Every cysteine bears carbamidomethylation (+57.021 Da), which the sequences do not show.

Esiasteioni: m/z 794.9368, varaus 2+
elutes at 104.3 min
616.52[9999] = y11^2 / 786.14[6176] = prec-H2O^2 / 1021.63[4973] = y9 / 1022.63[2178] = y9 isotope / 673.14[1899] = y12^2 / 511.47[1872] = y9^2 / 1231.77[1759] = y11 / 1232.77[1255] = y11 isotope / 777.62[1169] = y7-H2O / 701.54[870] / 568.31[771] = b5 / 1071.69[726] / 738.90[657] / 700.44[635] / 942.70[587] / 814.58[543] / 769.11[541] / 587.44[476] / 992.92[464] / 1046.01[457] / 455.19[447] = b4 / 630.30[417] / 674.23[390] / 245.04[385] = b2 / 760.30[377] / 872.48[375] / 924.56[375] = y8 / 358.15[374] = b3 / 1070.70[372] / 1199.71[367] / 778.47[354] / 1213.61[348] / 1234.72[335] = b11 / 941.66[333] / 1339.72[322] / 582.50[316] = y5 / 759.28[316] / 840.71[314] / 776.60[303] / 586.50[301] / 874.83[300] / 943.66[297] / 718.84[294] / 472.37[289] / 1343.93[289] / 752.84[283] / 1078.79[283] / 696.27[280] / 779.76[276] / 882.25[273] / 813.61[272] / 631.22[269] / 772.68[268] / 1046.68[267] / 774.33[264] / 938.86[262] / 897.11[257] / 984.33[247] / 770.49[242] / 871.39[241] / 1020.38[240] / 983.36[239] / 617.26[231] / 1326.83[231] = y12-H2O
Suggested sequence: DELPLPENVNIVTK[+8.0142]
Estimated confidence: 99%
Molecular formula: C64[13C]6H117N15[15N]2O24 | Theoretical neutral mass: 1587.8599 Da | Mass error: -0.6 ppm | Backbone bonds with an ion: 7 of 13 | Measured neutral mass: 1587.859 Da | Order not fixed by the main ion series: D1-E2, E7-V9, N10-I11, V12-K14

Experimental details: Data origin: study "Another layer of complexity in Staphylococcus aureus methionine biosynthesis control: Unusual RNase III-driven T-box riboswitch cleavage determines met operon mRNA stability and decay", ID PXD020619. This one is from Staphylococcus aureus subsp. aureus str. Newman. The protease here was trypsin. The fragmentation method was CID. Fragments were measured at unit resolution, so match them within 0.5 m/z.